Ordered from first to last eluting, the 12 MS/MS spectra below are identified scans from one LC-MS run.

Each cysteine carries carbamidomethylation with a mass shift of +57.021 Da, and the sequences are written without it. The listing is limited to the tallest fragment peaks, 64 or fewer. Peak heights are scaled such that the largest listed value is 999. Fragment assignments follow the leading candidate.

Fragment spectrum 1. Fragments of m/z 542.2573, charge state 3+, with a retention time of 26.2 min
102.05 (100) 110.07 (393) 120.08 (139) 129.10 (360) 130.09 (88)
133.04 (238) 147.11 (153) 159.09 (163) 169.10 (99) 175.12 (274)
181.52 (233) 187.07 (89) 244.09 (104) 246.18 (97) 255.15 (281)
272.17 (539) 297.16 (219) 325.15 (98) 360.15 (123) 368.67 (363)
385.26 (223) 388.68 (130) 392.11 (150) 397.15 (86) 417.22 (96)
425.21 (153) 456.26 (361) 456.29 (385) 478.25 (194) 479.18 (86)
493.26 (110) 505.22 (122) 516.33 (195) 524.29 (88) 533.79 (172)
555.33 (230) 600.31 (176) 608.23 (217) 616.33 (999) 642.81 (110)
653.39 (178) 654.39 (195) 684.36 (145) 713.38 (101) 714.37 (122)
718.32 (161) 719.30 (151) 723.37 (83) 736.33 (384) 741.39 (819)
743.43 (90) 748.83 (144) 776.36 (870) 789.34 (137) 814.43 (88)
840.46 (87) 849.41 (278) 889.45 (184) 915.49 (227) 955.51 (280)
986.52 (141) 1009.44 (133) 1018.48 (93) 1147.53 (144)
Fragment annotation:
102.05 → imm. E
110.07 → imm. H
133.04 → imm. C(cam)
175.12 → y1
255.15 → y2-NH3
272.17 → y2
360.15 → b6-NH3^2
368.67 → b6^2
385.26 → y3
388.68 → y6^2
392.11 → internal-CCA
425.21 → b7^2
456.29 → y4
505.22 → b8^2
608.23 → internal-PDHEE
616.33 → y5
718.32 → b6-H2O
719.30 → b6-NH3
736.33 → b6
748.83 → y12^2
776.36 → y6
849.41 → b7
889.45 → y7
1009.44 → b8
1018.48 → y8
1147.53 → y9
Proposed peptide: KPDHEEICCAIPR
Probability correct: 0.99
Molecular formula: C67H109N21O22S2
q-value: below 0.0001

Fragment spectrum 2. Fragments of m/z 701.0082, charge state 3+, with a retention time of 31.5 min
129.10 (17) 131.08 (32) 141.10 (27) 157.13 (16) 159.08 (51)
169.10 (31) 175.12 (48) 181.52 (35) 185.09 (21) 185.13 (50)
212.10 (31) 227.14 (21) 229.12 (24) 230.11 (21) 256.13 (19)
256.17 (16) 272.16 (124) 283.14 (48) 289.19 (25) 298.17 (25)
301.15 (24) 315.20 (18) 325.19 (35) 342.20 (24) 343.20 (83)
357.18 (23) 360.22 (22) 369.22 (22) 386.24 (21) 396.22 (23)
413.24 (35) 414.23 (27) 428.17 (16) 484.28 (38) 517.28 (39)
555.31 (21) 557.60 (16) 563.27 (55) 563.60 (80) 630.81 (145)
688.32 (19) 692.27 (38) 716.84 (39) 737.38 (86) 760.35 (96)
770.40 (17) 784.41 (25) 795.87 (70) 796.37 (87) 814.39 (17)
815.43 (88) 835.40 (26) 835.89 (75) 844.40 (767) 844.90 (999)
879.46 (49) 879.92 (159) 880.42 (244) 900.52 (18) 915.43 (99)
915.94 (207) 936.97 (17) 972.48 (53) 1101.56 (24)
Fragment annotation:
131.08 → a2
141.10 → internal-AP-CO
157.13 → internal-AL-CO
159.08 → b2
169.10 → internal-AP
175.12 → y1
185.13 → internal-AL
229.12 → internal-EV
256.13 → internal-PAS
256.17 → internal-ALA
272.16 → b3
315.20 → a4
325.19 → b4-H2O
343.20 → b4
357.18 → internal-EVQ
386.24 → a5
396.22 → b5-H2O
414.23 → b5
517.28 → y5
630.81 → y11^2
688.32 → y12^2
716.84 → y13^2
760.35 → y14^2
784.41 → y7-NH3
795.87 → y15^2
796.37 → y15^2 isotope
835.40 → y16-H2O^2
835.89 → y16-NH3^2
844.40 → y16^2
844.90 → y16^2 isotope
879.92 → y17^2
880.42 → y17^2 isotope
915.43 → y18^2
915.94 → y18^2 isotope
Proposed peptide: SALAAPASGDCAEVQRPASSR
Probability correct: 0.99
Molecular formula: C84H141N29O32S
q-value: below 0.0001

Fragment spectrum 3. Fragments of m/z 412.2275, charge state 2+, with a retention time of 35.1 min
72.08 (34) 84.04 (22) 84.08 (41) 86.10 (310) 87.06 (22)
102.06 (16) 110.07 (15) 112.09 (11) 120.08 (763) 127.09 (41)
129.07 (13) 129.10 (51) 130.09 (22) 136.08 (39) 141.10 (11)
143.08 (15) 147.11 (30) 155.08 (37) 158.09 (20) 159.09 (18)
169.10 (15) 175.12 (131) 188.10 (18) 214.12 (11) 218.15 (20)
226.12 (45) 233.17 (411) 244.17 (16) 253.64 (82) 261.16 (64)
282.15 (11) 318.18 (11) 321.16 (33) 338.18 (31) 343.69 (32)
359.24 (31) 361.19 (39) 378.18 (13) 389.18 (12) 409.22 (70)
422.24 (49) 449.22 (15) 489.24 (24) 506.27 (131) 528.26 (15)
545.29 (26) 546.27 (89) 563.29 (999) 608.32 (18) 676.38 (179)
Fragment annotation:
86.10 → imm. L/I
112.09 → imm. R-NH3
120.08 → imm. F
127.09 → internal-GP-CO
136.08 → imm. Y
141.10 → internal-PA-CO
155.08 → internal-GP
158.09 → y1-NH3
169.10 → internal-PA
175.12 → y1
226.12 → internal-GPA
233.17 → a2
253.64 → y4^2
261.16 → b2
282.15 → y5^2
318.18 → b3
321.16 → y2-NH3
338.18 → y2
409.22 → y3
489.24 → y4-NH3
506.27 → y4
546.27 → y5-NH3
563.29 → y5
676.38 → y6
Proposed peptide: FLGPAYR
Probability correct: 0.98
Molecular formula: C40H58N10O9
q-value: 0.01

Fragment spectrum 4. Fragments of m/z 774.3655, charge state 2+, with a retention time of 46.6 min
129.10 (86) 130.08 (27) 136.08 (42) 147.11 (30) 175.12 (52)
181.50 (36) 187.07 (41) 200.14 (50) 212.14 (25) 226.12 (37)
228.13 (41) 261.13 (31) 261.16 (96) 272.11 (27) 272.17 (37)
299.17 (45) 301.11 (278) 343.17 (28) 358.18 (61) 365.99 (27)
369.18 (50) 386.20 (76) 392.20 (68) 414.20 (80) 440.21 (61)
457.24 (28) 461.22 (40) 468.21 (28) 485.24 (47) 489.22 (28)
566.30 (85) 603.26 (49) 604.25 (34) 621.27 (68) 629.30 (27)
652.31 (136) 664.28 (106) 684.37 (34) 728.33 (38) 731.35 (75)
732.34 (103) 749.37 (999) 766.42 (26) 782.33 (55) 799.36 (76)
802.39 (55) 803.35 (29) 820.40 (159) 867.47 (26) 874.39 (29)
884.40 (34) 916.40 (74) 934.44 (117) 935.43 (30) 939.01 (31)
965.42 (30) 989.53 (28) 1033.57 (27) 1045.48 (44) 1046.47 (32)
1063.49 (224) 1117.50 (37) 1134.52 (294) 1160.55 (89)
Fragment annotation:
129.10 → y1-H2O
130.08 → y1-NH3
136.08 → imm. Y
147.11 → y1
187.07 → b2
200.14 → internal-NL-CO
228.13 → internal-NL
261.13 → internal-PY
261.16 → y2
299.17 → internal-NLA
301.11 → b3
358.18 → internal-PPY
386.20 → a4
392.20 → y3
414.20 → b4
457.24 → a5
468.21 → b5-NH3
485.24 → b5
489.22 → internal-PPYM
652.31 → y5
728.33 → b7
732.34 → y6-NH3
749.37 → y6
782.33 → b8-NH3
799.36 → b8
820.40 → y7
934.44 → y8
1045.48 → y9-H2O
1046.47 → y9-NH3
1063.49 → y9
1117.50 → y10-NH3
1134.52 → y10
Proposed peptide: ADNLAENAPPYMNK
Probability correct: 0.99
Molecular formula: C66H102N18O23S
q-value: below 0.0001

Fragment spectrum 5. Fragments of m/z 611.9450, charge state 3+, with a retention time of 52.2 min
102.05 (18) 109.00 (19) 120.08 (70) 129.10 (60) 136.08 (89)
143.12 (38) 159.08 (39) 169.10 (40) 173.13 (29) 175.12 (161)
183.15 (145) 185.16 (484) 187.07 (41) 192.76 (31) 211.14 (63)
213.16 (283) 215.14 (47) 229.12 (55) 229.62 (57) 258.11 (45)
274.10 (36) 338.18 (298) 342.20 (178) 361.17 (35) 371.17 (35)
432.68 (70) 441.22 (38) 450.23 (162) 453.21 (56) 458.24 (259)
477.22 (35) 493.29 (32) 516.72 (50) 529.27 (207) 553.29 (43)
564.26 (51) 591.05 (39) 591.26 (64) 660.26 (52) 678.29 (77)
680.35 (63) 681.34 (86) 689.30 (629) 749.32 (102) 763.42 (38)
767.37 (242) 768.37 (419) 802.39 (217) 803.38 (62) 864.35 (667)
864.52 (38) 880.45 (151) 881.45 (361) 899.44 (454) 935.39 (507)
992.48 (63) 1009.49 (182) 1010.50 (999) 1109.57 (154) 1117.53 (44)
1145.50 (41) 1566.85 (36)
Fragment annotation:
120.08 → imm. F
159.08 → internal-SA
169.10 → internal-AP
175.12 → y1
183.15 → internal-PL-CO
187.07 → internal-AD
211.14 → internal-PL
229.62 → y4^2
258.11 → internal-ADA
274.10 → internal-SAD
371.17 → internal-PLC
432.68 → b8^2
441.22 → y8-H2O^2
450.23 → y8^2
458.24 → y4
516.72 → b10^2
529.27 → y5
564.26 → b11-H2O^2
591.26 → b5
678.29 → b6
689.30 → y6
749.32 → b7
802.39 → y7
864.35 → b8
899.44 → y8
935.39 → b9
Proposed peptide: DRDGFSADAPLCAPADR
Probability correct: 0.99
Molecular formula: C75H116N24O28S
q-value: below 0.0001
Probably mixed in: IVEISQVDYR [z=2] - b2 213.16, y2 338.18, b3 342.20, y3 453.21, y6 767.37, y7 880.45, y8 1009.49

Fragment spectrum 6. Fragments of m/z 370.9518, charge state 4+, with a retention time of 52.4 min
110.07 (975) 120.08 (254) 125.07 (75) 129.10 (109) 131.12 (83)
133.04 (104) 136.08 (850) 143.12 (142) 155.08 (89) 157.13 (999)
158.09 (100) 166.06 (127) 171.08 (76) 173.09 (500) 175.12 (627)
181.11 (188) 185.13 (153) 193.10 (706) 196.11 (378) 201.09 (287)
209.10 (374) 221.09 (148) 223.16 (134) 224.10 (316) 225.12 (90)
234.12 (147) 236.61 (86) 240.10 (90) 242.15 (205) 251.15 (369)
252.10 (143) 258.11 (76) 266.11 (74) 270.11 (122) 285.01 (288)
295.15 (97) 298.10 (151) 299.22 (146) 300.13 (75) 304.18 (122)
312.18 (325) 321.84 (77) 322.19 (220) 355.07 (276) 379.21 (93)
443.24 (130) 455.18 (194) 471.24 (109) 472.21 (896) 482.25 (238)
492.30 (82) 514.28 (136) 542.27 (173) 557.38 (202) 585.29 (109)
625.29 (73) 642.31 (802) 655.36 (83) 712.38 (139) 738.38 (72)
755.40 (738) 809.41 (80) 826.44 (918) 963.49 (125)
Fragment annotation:
110.07 → imm. H
133.04 → imm. C(cam)
136.08 → imm. Y
157.13 → a2
158.09 → y1-NH3
175.12 → y1
181.11 → internal-HA-CO
185.13 → b2
193.10 → internal-GY-CO
209.10 → internal-HA
221.09 → internal-GY
223.16 → internal-LH-CO
236.61 → y3^2
242.15 → b3
251.15 → internal-LH
295.15 → y2-NH3
298.10 → internal-CH
312.18 → y2
321.84 → y8^3
322.19 → internal-LHA
379.21 → internal-HALG
455.18 → y3-NH3
471.24 → internal-GYLH
472.21 → y3
482.25 → y8^2
585.29 → y4
625.29 → y5-NH3
642.31 → y5
655.36 → b6
738.38 → y6-NH3
755.40 → y6
809.41 → y7-NH3
826.44 → y7
963.49 → y8
Proposed peptide: ALGYLHALGICHR
Probability correct: 0.99
Molecular formula: C66H105N21O16S
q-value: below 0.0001

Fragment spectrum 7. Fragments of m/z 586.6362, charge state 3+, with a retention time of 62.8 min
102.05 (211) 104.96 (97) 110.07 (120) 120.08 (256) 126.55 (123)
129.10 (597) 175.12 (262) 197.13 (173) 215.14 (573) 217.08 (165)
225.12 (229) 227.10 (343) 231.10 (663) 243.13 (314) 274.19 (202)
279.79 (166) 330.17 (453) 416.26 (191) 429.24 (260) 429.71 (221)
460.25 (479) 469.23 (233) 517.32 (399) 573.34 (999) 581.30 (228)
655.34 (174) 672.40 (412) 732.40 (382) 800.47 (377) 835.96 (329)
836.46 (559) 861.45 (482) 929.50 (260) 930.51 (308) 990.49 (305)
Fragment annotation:
102.05 → imm. E
175.12 → y1
231.10 → b2
330.17 → b3
416.26 → y3
429.24 → b4
469.23 → internal-PEIE
517.32 → y4
655.34 → b6
732.40 → y6
861.45 → y7
990.49 → y8
Proposed peptide: TEVVPEIEESQTLQR
Probability correct: 0.99
Molecular formula: C74H124N20O29
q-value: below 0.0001

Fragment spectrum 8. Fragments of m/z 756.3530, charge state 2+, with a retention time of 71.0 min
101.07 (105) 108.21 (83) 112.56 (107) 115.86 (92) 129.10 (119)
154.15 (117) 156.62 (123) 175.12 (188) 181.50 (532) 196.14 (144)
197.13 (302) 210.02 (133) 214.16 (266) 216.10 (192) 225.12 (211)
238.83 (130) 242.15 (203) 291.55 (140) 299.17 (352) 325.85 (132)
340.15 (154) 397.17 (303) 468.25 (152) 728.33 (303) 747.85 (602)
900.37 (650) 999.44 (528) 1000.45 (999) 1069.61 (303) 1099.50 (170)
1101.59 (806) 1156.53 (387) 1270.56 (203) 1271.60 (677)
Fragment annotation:
101.07 → a1
175.12 → y1
214.16 → a2
225.12 → b2-NH3
242.15 → b2
340.15 → b3-NH3
397.17 → b4-NH3
728.33 → y5
900.37 → y7
999.44 → y8
1270.56 → y11
Proposed peptide: QLDGVVGDMQMYR
Probability correct: 0.90
Molecular formula: C63H102N18O21S2
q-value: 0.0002

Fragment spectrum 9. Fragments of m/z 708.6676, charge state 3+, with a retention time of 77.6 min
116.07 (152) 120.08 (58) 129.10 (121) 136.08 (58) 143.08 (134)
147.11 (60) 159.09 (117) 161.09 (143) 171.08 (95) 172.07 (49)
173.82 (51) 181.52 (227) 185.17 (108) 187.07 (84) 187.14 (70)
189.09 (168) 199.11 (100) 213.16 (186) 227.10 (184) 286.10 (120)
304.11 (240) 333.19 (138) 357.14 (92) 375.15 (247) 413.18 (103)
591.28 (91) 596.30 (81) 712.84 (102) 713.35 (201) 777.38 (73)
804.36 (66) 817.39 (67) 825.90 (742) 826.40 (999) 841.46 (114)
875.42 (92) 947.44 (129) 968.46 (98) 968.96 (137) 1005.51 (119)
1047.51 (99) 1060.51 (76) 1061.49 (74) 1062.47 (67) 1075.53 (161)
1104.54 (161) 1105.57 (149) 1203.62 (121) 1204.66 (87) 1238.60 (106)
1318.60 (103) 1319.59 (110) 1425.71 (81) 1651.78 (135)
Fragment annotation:
129.10 → y1-H2O
136.08 → imm. Y
147.11 → y1
159.09 → imm. W
161.09 → a2
171.08 → b2-H2O
187.07 → internal-DA
189.09 → b2
199.11 → internal-PE-CO
227.10 → internal-PE
286.10 → b3-H2O
304.11 → b3
333.19 → y2
357.14 → b4-H2O
375.15 → b4
413.18 → internal-PEW
591.28 → y4
712.84 → y10^2
777.38 → y11^2
817.39 → y12-NH3^2
825.90 → y12^2
826.40 → y12^2 isotope
875.42 → y13^2
947.44 → y7
968.46 → y15^2
968.96 → y15^2 isotope
1075.53 → y8
1238.60 → y9
Proposed peptide: STDAVPEWYKEQVEEWK
Probability correct: 0.99
Molecular formula: C97H138N22O32
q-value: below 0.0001

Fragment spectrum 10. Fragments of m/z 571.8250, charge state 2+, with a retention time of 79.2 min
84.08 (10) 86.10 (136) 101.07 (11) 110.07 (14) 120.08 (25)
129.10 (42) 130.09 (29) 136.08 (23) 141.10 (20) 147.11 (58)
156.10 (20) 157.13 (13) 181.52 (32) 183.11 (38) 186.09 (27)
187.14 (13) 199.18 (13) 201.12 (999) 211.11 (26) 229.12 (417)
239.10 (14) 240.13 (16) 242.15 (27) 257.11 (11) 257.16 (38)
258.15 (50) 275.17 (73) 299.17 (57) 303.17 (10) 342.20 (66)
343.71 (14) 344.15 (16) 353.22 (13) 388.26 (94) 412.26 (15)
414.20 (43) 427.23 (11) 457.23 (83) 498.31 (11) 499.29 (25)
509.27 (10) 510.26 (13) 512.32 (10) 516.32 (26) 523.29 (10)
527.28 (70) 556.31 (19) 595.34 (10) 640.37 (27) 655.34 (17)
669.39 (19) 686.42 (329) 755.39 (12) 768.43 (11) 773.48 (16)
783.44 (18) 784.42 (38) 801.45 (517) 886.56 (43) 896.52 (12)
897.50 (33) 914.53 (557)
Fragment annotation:
84.08 → imm. K-NH3
86.10 → imm. L/I
101.07 → imm. Q
129.10 → y1-H2O
130.09 → y1-NH3
147.11 → y1
186.09 → internal-GQ
201.12 → a2
211.11 → b2-H2O
229.12 → b2
242.15 → internal-QL
257.16 → y2-H2O
258.15 → y2-NH3
275.17 → y2
299.17 → internal-LGQ
342.20 → b3
343.71 → y6^2
388.26 → y3
412.26 → internal-LGQL
414.20 → internal-DLGQ
427.23 → internal-GQLQ
457.23 → b4
498.31 → y4-H2O
499.29 → y4-NH3
516.32 → y4
556.31 → y5-NH3
669.39 → y6-NH3
686.42 → y6
783.44 → y7-H2O
784.42 → y7-NH3
801.45 → y7
896.52 → y8-H2O
897.50 → y8-NH3
914.53 → y8
Proposed peptide: DILDLGQLQK
Probability correct: 0.99
Molecular formula: C50H87N13O17
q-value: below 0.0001

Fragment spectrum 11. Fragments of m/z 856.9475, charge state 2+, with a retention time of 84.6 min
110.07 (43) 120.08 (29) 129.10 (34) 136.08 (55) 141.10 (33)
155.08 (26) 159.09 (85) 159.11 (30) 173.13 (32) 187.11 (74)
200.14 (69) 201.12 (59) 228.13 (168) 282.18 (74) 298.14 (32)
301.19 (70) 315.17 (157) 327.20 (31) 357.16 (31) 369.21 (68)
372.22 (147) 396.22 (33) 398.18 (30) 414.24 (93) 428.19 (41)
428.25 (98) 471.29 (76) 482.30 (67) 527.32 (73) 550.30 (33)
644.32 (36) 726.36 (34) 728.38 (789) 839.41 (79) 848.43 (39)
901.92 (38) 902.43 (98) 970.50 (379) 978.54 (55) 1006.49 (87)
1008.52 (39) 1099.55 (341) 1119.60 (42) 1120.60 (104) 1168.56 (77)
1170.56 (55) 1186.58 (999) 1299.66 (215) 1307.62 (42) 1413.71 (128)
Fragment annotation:
129.10 → y1-H2O
155.08 → internal-GP
159.11 → a2
173.13 → internal-SL-CO
187.11 → b2
200.14 → internal-LN-CO
201.12 → internal-SL
228.13 → internal-LN
282.18 → b3-H2O
301.19 → y3
315.17 → internal-SLN
357.16 → internal-PCV
372.22 → y4
396.22 → b4-H2O
414.24 → b4
428.19 → internal-PCVA
428.25 → internal-SLNL
471.29 → y5
527.32 → b5
726.36 → b7-NH3
728.38 → y7
839.41 → y8-H2O
970.50 → y9
1099.55 → y10
1168.56 → y11-H2O
1186.58 → y11
1299.66 → y12
1413.71 → y13
Proposed peptide: VSLNLSELEPCVAGPK
Probability correct: 0.99
Molecular formula: C74H125N19O25S
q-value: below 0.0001

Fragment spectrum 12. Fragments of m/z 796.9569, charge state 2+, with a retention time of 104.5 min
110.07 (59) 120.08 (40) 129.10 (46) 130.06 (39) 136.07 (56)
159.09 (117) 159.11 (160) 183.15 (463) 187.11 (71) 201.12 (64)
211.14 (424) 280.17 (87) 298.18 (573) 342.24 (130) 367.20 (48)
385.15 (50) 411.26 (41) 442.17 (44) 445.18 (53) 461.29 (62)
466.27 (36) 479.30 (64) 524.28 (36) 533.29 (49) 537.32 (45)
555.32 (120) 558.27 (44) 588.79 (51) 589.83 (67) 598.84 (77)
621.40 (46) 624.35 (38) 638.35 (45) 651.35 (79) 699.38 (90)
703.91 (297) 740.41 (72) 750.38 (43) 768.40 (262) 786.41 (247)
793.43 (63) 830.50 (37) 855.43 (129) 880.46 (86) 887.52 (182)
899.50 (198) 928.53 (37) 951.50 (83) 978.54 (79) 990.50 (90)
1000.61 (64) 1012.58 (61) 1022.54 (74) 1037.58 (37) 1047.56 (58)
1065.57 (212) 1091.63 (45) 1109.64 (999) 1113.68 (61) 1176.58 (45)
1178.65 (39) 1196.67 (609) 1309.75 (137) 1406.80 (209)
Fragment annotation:
110.07 → imm. H
136.07 → imm. Y
159.11 → a2
183.15 → internal-PL-CO
187.11 → b2
201.12 → internal-LS
211.14 → internal-PL
280.17 → internal-PLS-H2O
298.18 → internal-PLS
342.24 → y3
411.26 → internal-LSPL
445.18 → internal-SGYH
461.29 → y4-H2O
466.27 → b5-H2O
479.30 → y4
555.32 → y10^2
589.83 → y11-H2O^2
598.84 → y11^2
621.40 → internal-PLSPLL
699.38 → y6
703.91 → y13^2
768.40 → y7-H2O
786.41 → y7
899.50 → y8
1012.58 → y9
1091.63 → y10-H2O
1109.64 → y10
1178.65 → y11-H2O
1196.67 → y11
1309.75 → y12
1406.80 → y13
Proposed peptide: SVPLSPLLSGYHPLL
Probability correct: 0.99
Molecular formula: C76H121N17O20
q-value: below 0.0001

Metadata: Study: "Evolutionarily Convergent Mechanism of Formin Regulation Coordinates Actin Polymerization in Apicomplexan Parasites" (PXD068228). The analysed material came from Toxoplasma gondii ME49. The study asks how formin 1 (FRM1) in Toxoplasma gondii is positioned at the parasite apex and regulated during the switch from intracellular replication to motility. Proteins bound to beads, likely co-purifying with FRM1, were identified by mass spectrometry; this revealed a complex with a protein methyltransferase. Experimental condition: strain: ME49; extract: in-gel tryptic digest. The digesting enzyme was trypsin. Instrument: Orbitrap Eclipse.